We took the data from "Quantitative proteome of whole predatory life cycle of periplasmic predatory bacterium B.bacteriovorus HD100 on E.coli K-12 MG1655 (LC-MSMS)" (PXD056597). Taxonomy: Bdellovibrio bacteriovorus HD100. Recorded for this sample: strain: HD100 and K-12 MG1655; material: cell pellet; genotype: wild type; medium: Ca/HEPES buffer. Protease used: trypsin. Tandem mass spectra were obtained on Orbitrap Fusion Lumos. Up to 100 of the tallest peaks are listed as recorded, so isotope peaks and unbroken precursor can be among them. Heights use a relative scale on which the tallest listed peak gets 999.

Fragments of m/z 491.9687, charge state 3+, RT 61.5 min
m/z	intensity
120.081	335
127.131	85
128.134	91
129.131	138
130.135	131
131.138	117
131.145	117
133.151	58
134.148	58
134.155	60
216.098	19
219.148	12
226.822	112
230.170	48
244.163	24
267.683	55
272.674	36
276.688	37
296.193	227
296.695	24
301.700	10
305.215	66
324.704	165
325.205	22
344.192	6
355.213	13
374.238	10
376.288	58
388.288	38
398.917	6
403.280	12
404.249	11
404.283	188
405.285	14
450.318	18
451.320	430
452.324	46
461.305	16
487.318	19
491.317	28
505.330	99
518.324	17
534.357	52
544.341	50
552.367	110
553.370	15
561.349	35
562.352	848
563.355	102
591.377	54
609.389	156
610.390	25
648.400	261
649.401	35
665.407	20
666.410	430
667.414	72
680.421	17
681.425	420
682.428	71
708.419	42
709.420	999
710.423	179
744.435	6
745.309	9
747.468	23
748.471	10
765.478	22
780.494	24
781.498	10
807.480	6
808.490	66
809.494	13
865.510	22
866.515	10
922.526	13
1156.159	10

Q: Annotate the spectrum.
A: 451.320 = y1 +K[TMTpro]; 552.367 = y2 +T; 276.688 = y2²⁺; 609.389 = y3 +G; 666.410 = y4 +G; 765.478 = y5 +V; 404.283 = b1 +[TMTpro]-V; 505.330 = b2 +T; 562.352 = b3 +G; 709.420 = b4 +F; 808.490 = b5 +V; 865.510 = b6 +G; 922.526 = b7 +G; 267.683 = y2-H2O²⁺; 591.377 = y3-H2O; 296.193 = y3-H2O²⁺; 648.400 = y4-H2O; 324.704 = y4-H2O²⁺; 747.468 = y5-H2O; 374.238 = y5-H2O²⁺; 487.318 = b2-H2O; 544.341 = b3-H2O; 376.288 = a1; 534.357 = a3; 681.425 = a4; 780.494 = a5; 216.098 = int GGT; 120.081 = F immonium; 305.215 = intact tag; 127.131 = tag reporter; 128.134 = tag reporter; 129.131 = tag reporter; 130.135 = tag reporter; 131.138 = tag reporter; 131.145 = tag reporter; 133.151 = tag reporter; 134.148 = tag reporter; 134.155 = tag reporter; 296.695 = y3-H2O²⁺ M+1; 325.205 = y4-H2O²⁺ M+1; 405.285 = b1 M+1; 452.324 = y1 M+1; 553.370 = y2 M+1; 563.355 = b3 M+1; 610.390 = y3 M+1; 649.401 = y4-H2O M+1; 667.414 = y4 M+1; 682.428 = a4 M+1; 710.423 = b4 M+1; 748.471 = y5-H2O M+1; 781.498 = a5 M+1; 809.494 = b5 M+1; 866.515 = b6 M+1

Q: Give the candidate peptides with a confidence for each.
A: [TMTpro]-VTGFVGGTK[TMTpro] - secure

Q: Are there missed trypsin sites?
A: Missed cleavages: none.

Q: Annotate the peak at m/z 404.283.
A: The m/z 404.283 peak is b1, meaning the first residue (V), charge 1+.

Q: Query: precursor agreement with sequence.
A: Error in ppm: -0.4 (calculated m/z 491.9689).

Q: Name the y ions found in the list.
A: y1, y2, y3, y4 and y5.